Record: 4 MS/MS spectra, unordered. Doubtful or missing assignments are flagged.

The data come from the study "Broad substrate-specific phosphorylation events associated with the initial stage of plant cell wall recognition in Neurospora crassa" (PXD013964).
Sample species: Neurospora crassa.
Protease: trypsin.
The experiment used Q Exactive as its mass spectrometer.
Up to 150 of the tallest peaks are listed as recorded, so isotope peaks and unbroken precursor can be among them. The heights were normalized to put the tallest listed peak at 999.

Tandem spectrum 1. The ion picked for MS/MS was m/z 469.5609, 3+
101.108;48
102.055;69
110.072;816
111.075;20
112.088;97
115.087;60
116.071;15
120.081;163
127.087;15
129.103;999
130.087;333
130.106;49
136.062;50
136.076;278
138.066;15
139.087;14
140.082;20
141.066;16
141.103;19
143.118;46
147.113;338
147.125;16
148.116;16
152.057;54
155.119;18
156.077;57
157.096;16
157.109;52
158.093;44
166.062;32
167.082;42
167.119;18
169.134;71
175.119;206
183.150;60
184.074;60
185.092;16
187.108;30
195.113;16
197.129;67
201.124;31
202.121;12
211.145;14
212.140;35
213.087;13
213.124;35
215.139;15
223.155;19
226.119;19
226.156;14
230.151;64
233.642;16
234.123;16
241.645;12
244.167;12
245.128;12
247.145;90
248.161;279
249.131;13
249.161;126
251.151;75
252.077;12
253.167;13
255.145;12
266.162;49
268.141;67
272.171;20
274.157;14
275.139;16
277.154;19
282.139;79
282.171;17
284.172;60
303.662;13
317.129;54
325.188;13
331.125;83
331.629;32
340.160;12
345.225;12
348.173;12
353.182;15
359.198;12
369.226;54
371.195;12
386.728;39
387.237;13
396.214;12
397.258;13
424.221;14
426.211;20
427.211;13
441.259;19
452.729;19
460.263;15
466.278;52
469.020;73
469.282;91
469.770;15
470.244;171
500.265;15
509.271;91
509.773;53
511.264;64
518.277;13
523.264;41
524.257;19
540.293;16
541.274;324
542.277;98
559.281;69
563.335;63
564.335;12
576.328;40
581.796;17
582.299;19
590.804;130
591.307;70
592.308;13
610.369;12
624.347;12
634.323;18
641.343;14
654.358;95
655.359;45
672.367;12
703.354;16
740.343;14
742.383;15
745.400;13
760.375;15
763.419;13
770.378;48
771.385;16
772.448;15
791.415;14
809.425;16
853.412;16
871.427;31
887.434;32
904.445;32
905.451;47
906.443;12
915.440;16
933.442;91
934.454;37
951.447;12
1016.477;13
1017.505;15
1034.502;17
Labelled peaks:
  147.113 y1
  248.161 y2
  129.103 y1-H2O
  130.087 y1-NH3
  230.151 y2-H2O
  116.071 y2-NH3^2+
  359.198 y3-H2O
  904.445 y8-H3PO4
  452.729 y8-H3PO4^2+
  509.271 y9-H3PO4^2+
  590.804 y10-H3PO4^2+
  274.157 b2-H2O
  275.139 b2-NH3
  387.237 b3-H2O
  745.400 b6-NH3
  581.796 b10-H3PO4^2+
  101.108 a1
  102.055 imm(E)
  112.088 imm(R-NH3)
  136.076 imm(Y)
  130.106 y1-H2O iso1
  148.116 y1 iso1
  509.773 y9-H3PO4^2+ iso1
  582.299 b10-H3PO4^2+ iso1
  591.307 y10-H3PO4^2+ iso1
Top candidate: KYLSRNS(+79.97)TETK [25%]; alternatively KYLSRNST(+79.97)ETK [10%]; alternatively KYLS(+79.97)RNSTETK [5%]
The fragments leave the site open.
Precursor neutral mass: 1405.661 Da

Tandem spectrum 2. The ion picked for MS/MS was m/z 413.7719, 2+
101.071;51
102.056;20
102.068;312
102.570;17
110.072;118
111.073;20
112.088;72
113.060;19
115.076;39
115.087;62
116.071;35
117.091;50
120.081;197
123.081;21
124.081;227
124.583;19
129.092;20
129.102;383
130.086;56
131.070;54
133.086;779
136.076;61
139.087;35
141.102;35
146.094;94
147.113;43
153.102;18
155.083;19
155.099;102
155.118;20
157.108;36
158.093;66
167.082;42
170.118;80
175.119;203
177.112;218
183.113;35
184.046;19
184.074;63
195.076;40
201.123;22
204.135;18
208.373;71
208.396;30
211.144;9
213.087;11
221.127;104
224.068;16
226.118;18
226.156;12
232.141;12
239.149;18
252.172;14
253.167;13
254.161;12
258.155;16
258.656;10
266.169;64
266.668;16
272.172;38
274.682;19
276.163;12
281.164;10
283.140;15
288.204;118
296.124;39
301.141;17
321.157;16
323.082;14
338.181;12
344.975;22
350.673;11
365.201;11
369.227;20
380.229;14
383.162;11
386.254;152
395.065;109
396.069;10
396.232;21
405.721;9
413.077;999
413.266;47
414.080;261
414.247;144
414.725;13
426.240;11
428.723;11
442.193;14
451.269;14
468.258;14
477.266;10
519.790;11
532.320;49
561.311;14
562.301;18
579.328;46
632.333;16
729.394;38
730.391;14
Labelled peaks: nothing assigned
Top candidate: unidentified
Precursor neutral mass: 825.529 Da

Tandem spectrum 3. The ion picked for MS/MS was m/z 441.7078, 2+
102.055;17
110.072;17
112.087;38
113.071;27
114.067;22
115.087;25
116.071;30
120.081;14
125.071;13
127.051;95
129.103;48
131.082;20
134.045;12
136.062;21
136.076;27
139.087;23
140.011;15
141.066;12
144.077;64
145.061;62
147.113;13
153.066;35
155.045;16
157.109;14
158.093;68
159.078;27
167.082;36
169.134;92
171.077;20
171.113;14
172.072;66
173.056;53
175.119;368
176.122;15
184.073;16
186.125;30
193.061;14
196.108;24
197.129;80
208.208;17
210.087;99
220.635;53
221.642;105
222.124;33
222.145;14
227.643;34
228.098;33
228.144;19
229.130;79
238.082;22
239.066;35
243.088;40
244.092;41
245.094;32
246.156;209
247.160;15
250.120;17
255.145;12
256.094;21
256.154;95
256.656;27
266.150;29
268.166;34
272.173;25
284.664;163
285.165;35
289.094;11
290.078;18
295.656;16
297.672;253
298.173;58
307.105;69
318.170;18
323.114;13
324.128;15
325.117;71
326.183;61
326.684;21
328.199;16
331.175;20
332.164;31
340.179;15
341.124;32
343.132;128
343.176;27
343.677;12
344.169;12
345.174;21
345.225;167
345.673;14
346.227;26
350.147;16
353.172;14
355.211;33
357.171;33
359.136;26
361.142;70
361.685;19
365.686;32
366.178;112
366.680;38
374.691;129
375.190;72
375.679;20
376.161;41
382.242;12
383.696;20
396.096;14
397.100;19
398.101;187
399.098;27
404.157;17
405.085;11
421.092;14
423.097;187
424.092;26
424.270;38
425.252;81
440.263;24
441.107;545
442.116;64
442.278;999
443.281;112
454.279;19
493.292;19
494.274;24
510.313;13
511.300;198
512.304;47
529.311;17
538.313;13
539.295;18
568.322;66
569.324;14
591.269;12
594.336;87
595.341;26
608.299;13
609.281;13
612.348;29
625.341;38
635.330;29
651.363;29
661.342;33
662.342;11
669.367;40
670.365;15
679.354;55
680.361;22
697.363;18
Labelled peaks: nothing assigned
Top candidate: no confident match
Precursor neutral mass: 881.401 Da

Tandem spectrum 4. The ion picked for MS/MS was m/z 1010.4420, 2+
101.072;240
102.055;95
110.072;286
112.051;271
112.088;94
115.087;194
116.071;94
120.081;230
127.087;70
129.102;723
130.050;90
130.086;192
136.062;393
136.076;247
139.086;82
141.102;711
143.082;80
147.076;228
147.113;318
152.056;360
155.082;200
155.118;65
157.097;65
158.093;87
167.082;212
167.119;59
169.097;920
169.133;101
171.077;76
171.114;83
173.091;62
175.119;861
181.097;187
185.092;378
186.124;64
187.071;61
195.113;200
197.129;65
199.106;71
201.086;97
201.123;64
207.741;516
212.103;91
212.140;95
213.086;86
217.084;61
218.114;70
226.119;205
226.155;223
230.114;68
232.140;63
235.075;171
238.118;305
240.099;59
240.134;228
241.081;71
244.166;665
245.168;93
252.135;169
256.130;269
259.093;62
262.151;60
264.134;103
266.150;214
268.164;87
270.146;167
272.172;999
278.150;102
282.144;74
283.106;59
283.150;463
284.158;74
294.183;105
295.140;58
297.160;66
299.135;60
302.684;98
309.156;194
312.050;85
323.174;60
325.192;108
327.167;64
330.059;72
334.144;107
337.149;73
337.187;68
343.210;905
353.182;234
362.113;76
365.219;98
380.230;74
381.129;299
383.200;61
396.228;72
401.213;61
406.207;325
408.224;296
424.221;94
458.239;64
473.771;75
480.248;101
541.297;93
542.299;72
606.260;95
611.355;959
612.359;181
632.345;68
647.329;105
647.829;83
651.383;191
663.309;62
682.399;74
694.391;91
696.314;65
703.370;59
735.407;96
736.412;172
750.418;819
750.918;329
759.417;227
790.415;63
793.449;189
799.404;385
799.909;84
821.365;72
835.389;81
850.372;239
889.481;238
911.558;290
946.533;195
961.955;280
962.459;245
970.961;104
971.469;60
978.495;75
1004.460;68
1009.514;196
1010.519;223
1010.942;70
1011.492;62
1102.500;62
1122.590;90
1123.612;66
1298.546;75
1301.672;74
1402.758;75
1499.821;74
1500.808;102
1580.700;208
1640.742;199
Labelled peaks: nothing assigned
Top candidate: not identified
Precursor neutral mass: 2018.869 Da